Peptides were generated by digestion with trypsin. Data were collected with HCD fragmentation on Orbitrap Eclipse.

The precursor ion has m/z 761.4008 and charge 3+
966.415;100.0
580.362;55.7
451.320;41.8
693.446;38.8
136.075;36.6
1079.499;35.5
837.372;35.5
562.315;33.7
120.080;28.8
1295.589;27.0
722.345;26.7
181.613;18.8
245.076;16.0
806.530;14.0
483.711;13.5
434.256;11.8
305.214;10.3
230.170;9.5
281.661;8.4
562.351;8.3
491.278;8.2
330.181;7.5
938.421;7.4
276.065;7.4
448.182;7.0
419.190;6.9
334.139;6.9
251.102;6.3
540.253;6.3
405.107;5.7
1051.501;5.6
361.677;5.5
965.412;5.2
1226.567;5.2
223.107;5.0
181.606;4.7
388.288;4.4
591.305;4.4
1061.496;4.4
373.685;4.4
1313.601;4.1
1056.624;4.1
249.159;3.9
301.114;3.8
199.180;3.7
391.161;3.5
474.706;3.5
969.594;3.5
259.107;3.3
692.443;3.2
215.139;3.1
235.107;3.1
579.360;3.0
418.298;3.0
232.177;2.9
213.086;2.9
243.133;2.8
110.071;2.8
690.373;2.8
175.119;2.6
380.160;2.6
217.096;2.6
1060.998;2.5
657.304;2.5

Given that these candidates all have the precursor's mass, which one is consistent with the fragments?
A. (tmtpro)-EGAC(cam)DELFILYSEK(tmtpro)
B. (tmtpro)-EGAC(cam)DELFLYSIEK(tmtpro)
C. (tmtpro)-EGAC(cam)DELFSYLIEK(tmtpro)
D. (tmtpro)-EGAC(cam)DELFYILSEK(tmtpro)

(C)

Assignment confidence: 0.99
Assigned peaks: 451.320: y1 +K(tmtpro), 580.362: y2 +E, 693.446: y3 +I, 806.530: y4 +L, 969.594: y5 +Y, 1056.624: y6 +S, 434.256: b1 +(tmtpro)-E, 491.278: b2 +G, 562.315: b3 +A, 722.345: b4 +C(cam), 837.372: b5 +D, 966.415: b6 +E, 1079.499: b7 +L, 1226.567: b8 +F, 1313.601: b9 +S, 562.351: y2-H2O, 1061.496: b7-H2O, 1295.589: b9-H2O, 938.421: a6, 1051.501: a7, 215.139: int(EL-CO), 217.096: int(FS-H2O), 223.107: int(SY-CO), 235.107: int(FS), 243.133: int(EL), 245.076: int(DE), 251.102: int(SY), 276.065: int(C(cam)D), 405.107: int(C(cam)DE), 120.080: imm. F, 136.075: imm. Y, 305.214: whole tag